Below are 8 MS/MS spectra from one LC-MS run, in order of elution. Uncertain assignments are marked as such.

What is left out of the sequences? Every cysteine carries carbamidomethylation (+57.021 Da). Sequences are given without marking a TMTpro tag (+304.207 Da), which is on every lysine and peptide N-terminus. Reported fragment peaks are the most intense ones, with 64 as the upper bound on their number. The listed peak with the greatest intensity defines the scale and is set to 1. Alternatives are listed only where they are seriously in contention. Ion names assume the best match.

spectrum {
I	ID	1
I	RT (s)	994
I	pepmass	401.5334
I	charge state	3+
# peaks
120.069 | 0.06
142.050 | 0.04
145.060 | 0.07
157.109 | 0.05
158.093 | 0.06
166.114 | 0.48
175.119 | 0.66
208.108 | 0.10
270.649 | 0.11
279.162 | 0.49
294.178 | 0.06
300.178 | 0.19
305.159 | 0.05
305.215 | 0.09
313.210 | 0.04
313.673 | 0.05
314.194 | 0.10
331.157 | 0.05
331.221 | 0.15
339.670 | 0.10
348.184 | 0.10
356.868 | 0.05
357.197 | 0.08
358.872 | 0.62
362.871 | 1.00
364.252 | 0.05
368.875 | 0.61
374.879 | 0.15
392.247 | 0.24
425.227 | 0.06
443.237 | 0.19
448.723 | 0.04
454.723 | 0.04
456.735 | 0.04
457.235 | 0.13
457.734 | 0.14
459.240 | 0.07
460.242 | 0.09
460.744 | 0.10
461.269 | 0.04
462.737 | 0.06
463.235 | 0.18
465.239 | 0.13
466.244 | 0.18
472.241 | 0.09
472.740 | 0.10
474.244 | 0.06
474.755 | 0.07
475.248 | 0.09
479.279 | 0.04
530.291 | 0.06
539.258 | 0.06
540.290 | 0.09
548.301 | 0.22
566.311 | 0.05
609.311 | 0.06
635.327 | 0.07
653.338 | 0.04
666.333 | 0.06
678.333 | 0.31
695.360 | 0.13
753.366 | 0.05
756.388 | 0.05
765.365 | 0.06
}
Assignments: y1-H2O at 157.109 | y1-NH3 at 158.093 | y2++ at 166.114 | y1 at 175.119 | y4-NH3++ at 270.649 | y4++ at 279.162 | intact tag at 305.215 | y2-H2O at 313.210 | y5-H3PO4++ at 313.673 | y2-NH3 at 314.194 | y2 at 331.221 | a1 at 364.252 | p-H3PO4+++ at 368.875 | b1 at 392.247 | y3-NH3 at 443.237 | b2-H2O at 461.269 | b2 at 479.279 | y4-NH3 at 540.290 | b3-H3PO4 at 548.301
Ranking:
1. SSS[Phospho]PERR 98%

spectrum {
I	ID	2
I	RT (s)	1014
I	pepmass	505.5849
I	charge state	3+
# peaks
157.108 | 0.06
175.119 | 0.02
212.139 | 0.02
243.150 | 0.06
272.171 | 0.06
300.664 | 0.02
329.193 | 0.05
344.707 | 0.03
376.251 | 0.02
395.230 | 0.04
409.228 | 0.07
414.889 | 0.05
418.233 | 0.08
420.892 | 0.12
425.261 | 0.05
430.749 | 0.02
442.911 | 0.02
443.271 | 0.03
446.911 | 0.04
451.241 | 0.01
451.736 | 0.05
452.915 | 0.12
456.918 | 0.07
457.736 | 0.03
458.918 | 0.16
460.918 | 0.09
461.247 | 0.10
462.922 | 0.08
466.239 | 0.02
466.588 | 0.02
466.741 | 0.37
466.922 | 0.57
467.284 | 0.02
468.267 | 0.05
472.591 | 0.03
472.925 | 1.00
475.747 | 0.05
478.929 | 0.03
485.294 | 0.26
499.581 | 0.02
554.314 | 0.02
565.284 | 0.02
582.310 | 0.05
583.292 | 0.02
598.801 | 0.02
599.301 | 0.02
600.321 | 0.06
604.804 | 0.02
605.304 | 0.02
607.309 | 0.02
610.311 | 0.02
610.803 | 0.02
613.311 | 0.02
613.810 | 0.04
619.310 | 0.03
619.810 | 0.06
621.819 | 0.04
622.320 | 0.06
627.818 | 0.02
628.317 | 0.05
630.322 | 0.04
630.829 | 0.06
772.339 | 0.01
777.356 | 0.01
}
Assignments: y1-H2O at 157.108 | y1 at 175.119 | y4++ at 243.150 | y2 at 272.171 | y5++ at 300.664 | b4-H3PO4++ at 344.707 | b1 at 376.251 | b5-H3PO4++ at 409.228 | b6-H3PO4++ at 466.741 | y4-H2O at 467.284 | y4-NH3 at 468.267 | p-H3PO4+++ at 472.925 | y4 at 485.294 | p-H2O+++ at 499.581 | y5-H2O at 582.310 | y5-NH3 at 583.292 | y5 at 600.321
Ranking:
1. AS[Phospho]SREDGRPR 60%
2. ASS[Phospho]REDGRPR 40%

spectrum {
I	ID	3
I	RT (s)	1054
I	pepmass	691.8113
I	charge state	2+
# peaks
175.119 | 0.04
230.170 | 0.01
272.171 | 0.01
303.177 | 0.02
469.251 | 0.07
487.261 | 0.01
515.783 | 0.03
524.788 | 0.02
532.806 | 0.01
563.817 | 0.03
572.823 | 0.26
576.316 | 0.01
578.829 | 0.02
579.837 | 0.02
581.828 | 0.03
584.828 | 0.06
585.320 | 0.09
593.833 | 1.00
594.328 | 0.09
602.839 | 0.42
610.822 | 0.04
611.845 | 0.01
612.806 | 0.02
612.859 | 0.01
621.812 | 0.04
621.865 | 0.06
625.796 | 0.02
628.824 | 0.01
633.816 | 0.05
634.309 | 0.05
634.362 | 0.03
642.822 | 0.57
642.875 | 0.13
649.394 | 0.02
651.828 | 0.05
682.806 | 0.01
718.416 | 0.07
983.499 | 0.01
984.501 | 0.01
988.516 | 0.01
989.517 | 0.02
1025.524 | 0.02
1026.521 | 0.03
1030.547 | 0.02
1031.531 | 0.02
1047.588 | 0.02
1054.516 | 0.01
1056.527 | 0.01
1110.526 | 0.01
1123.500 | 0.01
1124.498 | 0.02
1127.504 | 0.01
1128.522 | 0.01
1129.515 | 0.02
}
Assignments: y1 at 175.119 | y2 at 303.177 | y4-H3PO4 at 469.251 | p-H3PO4++ at 642.822 | b3 at 649.394 | p-H2O++ at 682.806 | b4-H3PO4 at 718.416 | b7-H3PO4 at 1110.526
Ranking:
1. STRS[Phospho]PS[Phospho]QR 95%

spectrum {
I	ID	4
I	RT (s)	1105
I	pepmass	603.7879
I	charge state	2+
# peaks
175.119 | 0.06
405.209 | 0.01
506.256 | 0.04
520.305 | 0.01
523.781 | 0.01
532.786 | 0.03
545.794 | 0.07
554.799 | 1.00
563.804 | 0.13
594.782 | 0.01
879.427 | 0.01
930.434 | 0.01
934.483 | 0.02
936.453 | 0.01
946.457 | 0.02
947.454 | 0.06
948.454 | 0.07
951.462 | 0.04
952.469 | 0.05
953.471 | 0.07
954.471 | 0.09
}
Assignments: y1 at 175.119 | y3 at 405.209 | y4 at 506.256 | b2 at 520.305 | p-H3PO4++ at 554.799 | p-H2O++ at 594.782 | b6-H3PO4 at 934.483
Ranking:
1. SQT[Phospho]TTER 85%
2. S[Phospho]QTTTER 10%

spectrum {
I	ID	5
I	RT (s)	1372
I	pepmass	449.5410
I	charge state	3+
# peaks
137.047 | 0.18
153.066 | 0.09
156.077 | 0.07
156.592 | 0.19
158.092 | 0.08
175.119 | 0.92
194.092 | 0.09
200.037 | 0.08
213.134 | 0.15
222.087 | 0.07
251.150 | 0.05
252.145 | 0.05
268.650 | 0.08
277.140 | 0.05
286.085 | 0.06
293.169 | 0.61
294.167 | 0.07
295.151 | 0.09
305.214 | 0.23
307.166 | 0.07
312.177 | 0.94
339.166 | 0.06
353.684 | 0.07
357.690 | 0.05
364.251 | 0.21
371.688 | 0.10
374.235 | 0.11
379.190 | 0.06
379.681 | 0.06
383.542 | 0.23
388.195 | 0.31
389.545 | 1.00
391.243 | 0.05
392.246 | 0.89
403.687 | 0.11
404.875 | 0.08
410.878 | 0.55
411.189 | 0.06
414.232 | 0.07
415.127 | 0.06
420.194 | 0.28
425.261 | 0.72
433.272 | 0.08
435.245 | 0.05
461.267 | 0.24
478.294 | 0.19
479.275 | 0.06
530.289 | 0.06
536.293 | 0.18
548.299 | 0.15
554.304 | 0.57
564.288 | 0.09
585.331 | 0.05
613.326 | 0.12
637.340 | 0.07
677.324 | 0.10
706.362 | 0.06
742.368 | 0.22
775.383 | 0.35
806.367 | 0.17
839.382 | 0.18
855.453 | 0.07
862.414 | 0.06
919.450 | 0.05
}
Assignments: y2++ at 156.592 | y1-NH3 at 158.092 | y1 at 175.119 | y3++ at 213.134 | internal-LH at 251.150 | y4-H2O++ at 268.650 | y2-H2O at 294.167 | y2-NH3 at 295.151 | intact tag at 305.214 | y2 at 312.177 | a1 at 364.251 | b1 at 392.246 | y3 at 425.261 | b2-H2O at 461.267 | b2 at 479.275 | y4-H2O at 536.293 | b3-H3PO4 at 548.299 | y4 at 554.304 | y5-CH4SO at 637.340
Ranking:
1. SSS[Phospho]M[Oxidation]ELHR 85%
2. SS[Phospho]SM[Oxidation]ELHR 10%

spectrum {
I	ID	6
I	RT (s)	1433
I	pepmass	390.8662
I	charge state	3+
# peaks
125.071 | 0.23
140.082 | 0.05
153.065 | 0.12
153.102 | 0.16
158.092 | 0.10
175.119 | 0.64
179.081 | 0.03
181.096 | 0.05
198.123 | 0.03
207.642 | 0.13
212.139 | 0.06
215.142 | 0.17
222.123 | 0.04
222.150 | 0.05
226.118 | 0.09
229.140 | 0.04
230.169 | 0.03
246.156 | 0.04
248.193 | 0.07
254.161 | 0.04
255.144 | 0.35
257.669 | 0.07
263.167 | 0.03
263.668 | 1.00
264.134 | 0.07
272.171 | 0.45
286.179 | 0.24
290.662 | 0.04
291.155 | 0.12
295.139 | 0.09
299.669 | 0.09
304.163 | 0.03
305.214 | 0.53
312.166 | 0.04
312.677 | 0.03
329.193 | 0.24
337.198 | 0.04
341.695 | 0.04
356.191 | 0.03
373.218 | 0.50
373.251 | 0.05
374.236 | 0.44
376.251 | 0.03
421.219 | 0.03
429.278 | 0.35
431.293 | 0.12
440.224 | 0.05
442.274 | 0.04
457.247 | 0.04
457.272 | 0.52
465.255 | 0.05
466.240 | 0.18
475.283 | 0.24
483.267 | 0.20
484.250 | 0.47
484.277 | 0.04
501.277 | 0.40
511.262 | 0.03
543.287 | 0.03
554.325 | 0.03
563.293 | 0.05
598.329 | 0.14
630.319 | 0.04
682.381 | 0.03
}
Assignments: y1-NH3 at 158.092 | y1 at 175.119 | y2-H2O at 254.161 | y2-NH3 at 255.144 | y2 at 272.171 | y5-H2O++ at 290.662 | y5-NH3++ at 291.155 | y5++ at 299.669 | intact tag at 305.214 | y3-NH3 at 356.191 | y3 at 373.218 | b2-H3PO4 at 475.283 | y4-H2O at 483.267 | y4-NH3 at 484.250 | y4 at 501.277 | y5 at 598.329
Ranking:
1. S[Phospho]TPQTPR 80%
2. ST[Phospho]PQTPR 20%

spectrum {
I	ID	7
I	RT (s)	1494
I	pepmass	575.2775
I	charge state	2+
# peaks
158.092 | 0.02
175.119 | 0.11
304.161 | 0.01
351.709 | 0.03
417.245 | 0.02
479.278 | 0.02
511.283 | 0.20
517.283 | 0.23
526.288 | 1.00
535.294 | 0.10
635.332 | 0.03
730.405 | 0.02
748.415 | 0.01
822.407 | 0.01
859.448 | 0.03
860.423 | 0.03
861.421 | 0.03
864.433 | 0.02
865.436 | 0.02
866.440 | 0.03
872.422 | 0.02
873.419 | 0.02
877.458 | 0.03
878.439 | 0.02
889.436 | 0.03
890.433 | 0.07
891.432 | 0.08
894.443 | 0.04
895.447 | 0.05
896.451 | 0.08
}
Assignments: y1-NH3 at 158.092 | y1 at 175.119 | y2 at 304.161 | y3 at 417.245 | b2 at 479.278 | p-H3PO4++ at 526.288 | b4-H3PO4 at 635.332 | b5-H3PO4 at 748.415 | b6-H3PO4 at 877.458
Ranking:
1. SSS[Phospho]SLER 50%
2. SSSS[Phospho]LER 45%

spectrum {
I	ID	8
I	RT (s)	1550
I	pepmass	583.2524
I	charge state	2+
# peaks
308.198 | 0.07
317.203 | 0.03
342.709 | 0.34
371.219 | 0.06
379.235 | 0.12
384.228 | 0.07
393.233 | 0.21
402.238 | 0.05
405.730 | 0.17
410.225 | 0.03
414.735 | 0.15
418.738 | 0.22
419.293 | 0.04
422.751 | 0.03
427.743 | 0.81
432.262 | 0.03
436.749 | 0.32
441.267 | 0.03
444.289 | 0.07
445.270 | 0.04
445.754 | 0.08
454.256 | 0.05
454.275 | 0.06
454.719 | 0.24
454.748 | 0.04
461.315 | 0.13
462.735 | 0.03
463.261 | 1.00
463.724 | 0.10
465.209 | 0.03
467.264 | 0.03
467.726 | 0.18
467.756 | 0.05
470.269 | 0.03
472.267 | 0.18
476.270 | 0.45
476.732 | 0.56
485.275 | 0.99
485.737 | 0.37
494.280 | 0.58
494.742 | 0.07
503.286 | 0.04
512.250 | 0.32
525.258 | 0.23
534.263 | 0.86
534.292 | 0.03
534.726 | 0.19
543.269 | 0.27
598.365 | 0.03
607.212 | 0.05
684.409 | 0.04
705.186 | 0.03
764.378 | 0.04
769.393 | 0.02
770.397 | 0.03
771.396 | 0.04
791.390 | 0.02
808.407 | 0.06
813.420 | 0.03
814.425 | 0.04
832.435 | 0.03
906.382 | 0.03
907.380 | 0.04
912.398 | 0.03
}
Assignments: b4-H3PO4++ at 342.709 | b5-H3PO4++ at 393.233 | b1 at 461.315 | b6-H3PO4++ at 476.732 | p-H3PO4++ at 534.263 | b3-NH3 at 598.365 | y6-H3PO4 at 607.212 | b4-H3PO4 at 684.409 | y6 at 705.186 | b4-H2O at 764.378
Ranking:
1. RPGS[Phospho]TS[Phospho]P 95%

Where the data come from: Organism(s): Homo sapiens. SDS lysis, reduction/alkylation, methanol/chloroform precipitation, Lys-C/trypsin digestion, Fe-NTA phosphopeptide enrichment, TMTpro 18plex labelling, high-pH reversed-phase fractionation into 24 fractions, LC-MS/MS on Orbitrap Ascend. Sample details: run type: fraction series; extract: Fe-NTA phosphopeptide enrichment; fraction: 7. Peptides were generated by digestion with trypsin. Instrument: Orbitrap Ascend; fragmentation: HCD.